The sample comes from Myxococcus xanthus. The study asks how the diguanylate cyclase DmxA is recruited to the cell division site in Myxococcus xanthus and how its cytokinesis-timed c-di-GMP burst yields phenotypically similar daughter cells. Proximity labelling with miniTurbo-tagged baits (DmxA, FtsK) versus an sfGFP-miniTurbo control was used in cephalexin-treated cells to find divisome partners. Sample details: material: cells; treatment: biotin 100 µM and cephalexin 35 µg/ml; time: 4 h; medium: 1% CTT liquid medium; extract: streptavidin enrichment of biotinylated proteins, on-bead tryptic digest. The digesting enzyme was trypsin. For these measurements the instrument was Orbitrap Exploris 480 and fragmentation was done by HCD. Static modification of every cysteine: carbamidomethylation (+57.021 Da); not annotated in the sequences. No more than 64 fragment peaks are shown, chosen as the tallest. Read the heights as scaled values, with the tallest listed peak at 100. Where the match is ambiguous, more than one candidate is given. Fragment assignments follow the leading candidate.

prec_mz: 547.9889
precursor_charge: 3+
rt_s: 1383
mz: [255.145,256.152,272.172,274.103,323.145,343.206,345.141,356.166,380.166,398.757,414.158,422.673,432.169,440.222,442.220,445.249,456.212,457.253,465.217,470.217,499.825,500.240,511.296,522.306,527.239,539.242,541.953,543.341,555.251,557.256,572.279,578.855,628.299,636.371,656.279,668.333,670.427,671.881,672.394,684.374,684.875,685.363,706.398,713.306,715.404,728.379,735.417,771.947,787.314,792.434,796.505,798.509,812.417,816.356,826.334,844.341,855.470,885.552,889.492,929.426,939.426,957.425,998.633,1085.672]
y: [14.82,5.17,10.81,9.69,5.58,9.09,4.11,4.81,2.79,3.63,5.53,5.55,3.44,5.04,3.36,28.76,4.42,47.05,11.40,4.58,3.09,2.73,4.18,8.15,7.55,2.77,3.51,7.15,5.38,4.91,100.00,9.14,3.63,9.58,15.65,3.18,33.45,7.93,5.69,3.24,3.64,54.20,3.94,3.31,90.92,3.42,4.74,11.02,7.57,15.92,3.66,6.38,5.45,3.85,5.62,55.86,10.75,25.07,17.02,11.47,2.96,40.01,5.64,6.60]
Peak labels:
- y14++, 715.404
- y6, 670.427
- y8, 885.552
- y15++, 771.947
- SAD internal, 274.103
- y12++, 636.371
- y11++, 578.855
- y13++, 671.881
- y10++, 543.341
- y10, 1085.672
- y7, 798.509
- y9, 998.633
- SADA internal, 345.141
- y14-H2O++, 706.398
- y9++, 499.825
Putative IDs:
- VISADASISKPLTALR - 0.99
Precursor mass error: -0.8 ppm
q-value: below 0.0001
Protein match: Beta-ketoacyl synthase family protein (MXAN_5868, Q1D018)
Species: Myxococcus xanthus
Precursor neutral mass: 1640.945 Da
Probable second peptide in the scan: AGGHFGEMGLIDNAPR/3 at m/z 547.93, with y2 272.172, b4 323.145, y3 343.206, y4 457.253, b5 470.217, b6 527.239, y5 572.279, b7 656.279, y6 685.363, b9 844.341, y8 855.470, b10 957.425